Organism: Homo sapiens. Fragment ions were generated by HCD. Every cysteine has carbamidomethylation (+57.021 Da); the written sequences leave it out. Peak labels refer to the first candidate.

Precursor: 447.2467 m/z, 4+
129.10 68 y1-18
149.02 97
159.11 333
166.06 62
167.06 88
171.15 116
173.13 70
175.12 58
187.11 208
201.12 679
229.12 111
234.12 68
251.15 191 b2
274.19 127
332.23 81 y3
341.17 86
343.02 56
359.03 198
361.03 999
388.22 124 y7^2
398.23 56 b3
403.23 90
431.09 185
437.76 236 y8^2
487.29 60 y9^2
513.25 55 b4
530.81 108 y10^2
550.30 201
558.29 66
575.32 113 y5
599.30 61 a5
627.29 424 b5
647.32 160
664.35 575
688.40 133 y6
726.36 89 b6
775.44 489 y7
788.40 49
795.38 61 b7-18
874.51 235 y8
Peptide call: IHFDNVSVVSLQDGKK, confident
Calculated mass: 1784.9421 Da | Matched intensity: 36% | Organism: Homo sapiens | Stretches of unproven order: I1-H2, Q12-D13, G14-K16